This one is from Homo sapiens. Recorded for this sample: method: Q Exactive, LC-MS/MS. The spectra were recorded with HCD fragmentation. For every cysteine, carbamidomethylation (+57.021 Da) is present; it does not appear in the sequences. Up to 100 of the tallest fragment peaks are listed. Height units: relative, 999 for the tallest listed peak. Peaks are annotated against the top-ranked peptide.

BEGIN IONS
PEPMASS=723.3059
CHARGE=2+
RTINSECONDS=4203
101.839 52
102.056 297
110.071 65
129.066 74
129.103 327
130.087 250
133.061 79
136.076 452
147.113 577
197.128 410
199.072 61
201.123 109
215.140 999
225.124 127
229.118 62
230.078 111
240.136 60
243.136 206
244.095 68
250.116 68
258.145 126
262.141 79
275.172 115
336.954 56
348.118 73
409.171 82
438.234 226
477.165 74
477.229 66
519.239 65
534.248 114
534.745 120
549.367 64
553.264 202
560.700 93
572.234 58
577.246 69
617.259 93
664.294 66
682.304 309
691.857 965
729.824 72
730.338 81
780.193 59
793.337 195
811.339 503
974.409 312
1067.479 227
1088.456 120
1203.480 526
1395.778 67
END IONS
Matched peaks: y1 +K 147.113, y2 +Q 275.172, y3 +Y 438.234, y4 +D 553.264, y5 +E 682.304, y6 +E 811.339, y7 +Y 974.409, y8 +N 1088.456, y9 +D 1203.480, b2 +EI 243.136, y1-H2O 129.103, y1-NH3 130.087, y2-NH3 258.145, y5-H2O 664.294, y6-H2O 793.337, b2-H2O 225.124, b5-H2O 617.259, a1 102.056, a2 215.140, int(ID-CO) 201.123, int(ID) 229.118, int(DN) 230.078, immonium Y 136.076
Candidates:
1. EIDNYEEDYQK [high]
Molecular formula: C62H88N14O26
Explained intensity: 65%
Bond coverage: 9 of 10
Protein: Spectrin beta chain, non-erythrocytic 1 (SPTBN1, Q01082)
Taxon: Homo sapiens
Measured neutral mass: 1444.597 Da